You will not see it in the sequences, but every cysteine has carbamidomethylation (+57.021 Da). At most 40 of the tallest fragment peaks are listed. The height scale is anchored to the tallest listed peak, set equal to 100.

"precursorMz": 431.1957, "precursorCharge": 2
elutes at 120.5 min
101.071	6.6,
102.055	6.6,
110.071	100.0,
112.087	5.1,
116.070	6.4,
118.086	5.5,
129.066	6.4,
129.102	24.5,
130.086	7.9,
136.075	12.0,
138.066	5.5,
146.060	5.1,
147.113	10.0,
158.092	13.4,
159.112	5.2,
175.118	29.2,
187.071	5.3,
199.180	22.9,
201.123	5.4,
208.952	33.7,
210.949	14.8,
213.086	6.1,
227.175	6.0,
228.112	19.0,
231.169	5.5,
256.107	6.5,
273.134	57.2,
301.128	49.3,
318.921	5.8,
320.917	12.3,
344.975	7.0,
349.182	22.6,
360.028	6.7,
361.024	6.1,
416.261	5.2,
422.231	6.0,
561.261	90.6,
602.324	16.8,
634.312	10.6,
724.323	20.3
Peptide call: HYPDSSR (confident, 98%)
Molecular formula: C36H52N12O13
Theoretical neutral mass: 860.3777 Da
Precursor mass error: -1.0 ppm
Matched intensity: 59%
Organism: Brugia malayi
Precursor neutral mass: 860.377 Da
Order not fixed by the main ion series: P3-D4
Fragment matches:
imm H: 110.071
y5: 561.261
a2: 273.134
b2: 301.128
y1: 175.118
y3: 349.182
y6: 724.323
y1-NH3: 158.092
imm Y: 136.075
internal-PD: 213.086
imm R-NH3: 112.087

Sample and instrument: Derived from Brugia malayi. The sample: material: whole worms; time: adult male; treatment: PNGase F deglycosylation in 18O water; extract: total tryptic peptides (no enrichment). Digestion was done with trypsin. Instrument for these spectra: Q Exactive.